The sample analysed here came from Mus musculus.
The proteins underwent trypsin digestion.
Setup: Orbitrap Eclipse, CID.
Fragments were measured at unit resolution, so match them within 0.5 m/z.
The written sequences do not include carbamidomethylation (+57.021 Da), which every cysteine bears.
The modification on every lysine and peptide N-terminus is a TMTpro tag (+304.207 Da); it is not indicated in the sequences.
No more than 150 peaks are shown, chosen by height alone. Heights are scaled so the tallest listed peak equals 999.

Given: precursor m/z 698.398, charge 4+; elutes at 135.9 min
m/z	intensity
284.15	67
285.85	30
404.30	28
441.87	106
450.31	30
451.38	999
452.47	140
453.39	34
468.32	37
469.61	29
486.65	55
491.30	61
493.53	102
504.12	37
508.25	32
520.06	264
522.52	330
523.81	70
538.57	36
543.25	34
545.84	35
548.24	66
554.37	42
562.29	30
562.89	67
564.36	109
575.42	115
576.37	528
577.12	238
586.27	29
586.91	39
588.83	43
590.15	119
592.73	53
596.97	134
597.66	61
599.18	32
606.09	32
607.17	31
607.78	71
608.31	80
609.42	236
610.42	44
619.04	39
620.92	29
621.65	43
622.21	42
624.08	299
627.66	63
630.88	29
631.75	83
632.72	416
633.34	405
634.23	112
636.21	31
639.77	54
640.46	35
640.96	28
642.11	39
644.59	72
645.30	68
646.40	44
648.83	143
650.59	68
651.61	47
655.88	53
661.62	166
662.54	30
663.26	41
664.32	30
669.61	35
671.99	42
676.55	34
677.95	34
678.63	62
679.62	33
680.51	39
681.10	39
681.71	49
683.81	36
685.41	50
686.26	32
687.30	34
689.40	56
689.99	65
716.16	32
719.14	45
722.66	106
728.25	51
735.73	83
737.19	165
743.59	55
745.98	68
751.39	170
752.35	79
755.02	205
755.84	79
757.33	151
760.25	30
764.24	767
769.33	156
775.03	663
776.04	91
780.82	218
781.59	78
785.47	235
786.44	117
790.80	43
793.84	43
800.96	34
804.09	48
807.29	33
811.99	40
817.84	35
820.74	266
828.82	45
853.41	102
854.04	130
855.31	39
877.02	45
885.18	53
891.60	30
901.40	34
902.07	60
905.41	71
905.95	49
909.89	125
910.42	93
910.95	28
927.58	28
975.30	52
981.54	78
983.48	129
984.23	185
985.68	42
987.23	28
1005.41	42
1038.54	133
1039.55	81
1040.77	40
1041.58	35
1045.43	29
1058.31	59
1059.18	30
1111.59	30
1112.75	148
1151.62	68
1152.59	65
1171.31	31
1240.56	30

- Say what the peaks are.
  y1 (451.38), y2 (522.52), y3 (609.42), y11++ (735.73), y12++ (764.24), y13++ (820.74), b4 (785.47), b6 (981.54), b7 (1038.54), b8 (1151.62), b8++ (576.37), b10++ (661.62), b14++ (853.41), b15++ (910.42), b16++ (983.48), y12-H2O++ (755.02), y1 M+1 (452.47), y3 M+1 (610.42), b4 M+1 (786.44), b7 M+1 (1039.55)

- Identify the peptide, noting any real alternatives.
  IFGYPVGIIGNNGVLFSESAK
Certainty: 99%
Lower-ranked matches: nothing close

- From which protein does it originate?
  Methylcrotonoyl-CoA carboxylase beta chain, mitochondrial (Mccc2, Q3ULD5), residues 362 to 382.

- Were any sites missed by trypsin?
  No.

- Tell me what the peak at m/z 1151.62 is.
  The ion b8 gives the peak at m/z 1151.62; it corresponds to the first 8 residues (IFGYPVGI), charge 1+.